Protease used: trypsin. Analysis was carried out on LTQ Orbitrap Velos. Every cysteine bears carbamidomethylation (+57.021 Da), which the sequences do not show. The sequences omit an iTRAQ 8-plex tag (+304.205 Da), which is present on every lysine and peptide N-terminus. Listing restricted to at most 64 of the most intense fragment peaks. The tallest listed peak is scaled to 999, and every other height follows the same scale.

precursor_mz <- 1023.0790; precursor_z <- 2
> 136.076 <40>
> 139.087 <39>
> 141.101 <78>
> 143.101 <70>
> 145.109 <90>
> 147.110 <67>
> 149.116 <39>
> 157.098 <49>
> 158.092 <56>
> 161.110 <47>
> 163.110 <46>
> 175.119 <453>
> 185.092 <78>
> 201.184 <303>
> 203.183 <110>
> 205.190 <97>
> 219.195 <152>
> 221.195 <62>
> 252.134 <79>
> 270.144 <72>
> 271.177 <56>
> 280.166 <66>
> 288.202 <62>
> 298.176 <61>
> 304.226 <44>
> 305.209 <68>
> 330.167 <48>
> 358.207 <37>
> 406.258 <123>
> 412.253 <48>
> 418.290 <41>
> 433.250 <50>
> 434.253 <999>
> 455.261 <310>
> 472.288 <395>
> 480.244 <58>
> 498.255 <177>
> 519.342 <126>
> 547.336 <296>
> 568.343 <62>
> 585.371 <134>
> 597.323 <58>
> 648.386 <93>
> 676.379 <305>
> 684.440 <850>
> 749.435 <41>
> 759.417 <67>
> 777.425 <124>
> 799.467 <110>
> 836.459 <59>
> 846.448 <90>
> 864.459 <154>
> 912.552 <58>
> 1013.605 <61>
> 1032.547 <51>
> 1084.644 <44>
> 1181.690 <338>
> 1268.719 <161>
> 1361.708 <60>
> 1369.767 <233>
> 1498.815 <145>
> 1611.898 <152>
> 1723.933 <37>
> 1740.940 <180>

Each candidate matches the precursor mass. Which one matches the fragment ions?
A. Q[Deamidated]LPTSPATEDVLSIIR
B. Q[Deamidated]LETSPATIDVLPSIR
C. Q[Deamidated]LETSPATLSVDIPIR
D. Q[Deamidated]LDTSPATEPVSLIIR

B, namely Q[Deamidated]LETSPATIDVLPSIR. Count the b and y ions that match: 6 for A, 21 for B, 17 for C and 6 for D.

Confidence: 0.99
Peaks accounted for: 175.119 y1+; 288.202 y2+; 472.288 y4+; 585.371 y5+; 684.440 y6+; 799.467 y7+; 912.552 y8+; 1013.605 y9+; 1084.644 y10+; 1181.690 y11+; 1268.719 y12+; 1369.767 y13+; 1498.815 y14+; 1611.898 y15+; 434.253 b1+; 547.336 b2+; 676.379 b3+; 777.425 b4+; 864.459 b5+; 1032.547 b7+; 1361.708 b10+; 158.092 y1-NH3+; 271.177 y2-NH3+; 358.207 y3-NH3+; 455.261 y4-NH3+; 568.343 y5-NH3+; 759.417 b4-H2O+; 846.448 b5-H2O+; 1740.940 b14-NH3+; 406.258 a1+; 519.342 a2+; 648.386 a3+; 749.435 a4+; 157.098 int. SP-CO; 185.092 int. SP; 252.134 int. PAT-H2O; 270.144 int. PAT; 280.166 int. LPS-H2O; 298.176 int. LPS; 330.167 int. TID; 498.255 int. PATID; 597.323 int. PATIDV